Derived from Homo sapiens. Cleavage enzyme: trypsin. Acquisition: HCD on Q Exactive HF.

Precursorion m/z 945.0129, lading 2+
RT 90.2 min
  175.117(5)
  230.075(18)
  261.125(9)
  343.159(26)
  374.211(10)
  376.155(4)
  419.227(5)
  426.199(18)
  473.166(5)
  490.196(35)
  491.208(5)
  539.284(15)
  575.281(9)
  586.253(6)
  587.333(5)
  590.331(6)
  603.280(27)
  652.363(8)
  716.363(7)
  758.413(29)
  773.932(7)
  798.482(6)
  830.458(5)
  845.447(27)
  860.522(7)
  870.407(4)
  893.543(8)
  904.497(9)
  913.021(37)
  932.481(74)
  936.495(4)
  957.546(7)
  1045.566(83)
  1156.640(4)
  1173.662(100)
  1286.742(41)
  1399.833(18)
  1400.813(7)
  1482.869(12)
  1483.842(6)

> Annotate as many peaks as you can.
175.117 -> y1 | 230.075 -> b2 | 261.125 -> internal IM(ox) | 343.159 -> b3 | 374.211 -> internal IM(ox)L | 376.155 -> internal DIM(ox) | 426.199 -> b4-CH4SO | 473.166 -> b4-NH3 | 490.196 -> b4 | 539.284 -> b5-CH4SO | 586.253 -> b5-NH3 | 587.333 -> y11^2 | 590.331 -> y5 | 603.280 -> b5 | 652.363 -> b6-CH4SO | 716.363 -> b6 | 758.413 -> y7 | 773.932 -> y14^2 | 845.447 -> y8 | 893.543 -> b8-CH4SO | 932.481 -> y9 | 936.495 -> p-NH3^2 | 957.546 -> b8 | 1045.566 -> y10 | 1156.640 -> y11-NH3 | 1173.662 -> y11 | 1286.742 -> y12 | 1399.833 -> y13 | 1482.869 -> y14-CH4SO

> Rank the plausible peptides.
{"NDIM(ox)LIKLSSPATLNSR": "near certain, 99%"}

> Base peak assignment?
The peak at m/z 1173.662 comes from y11, that is, the last 11 residues (KLSSPATLNSR), charge 1+.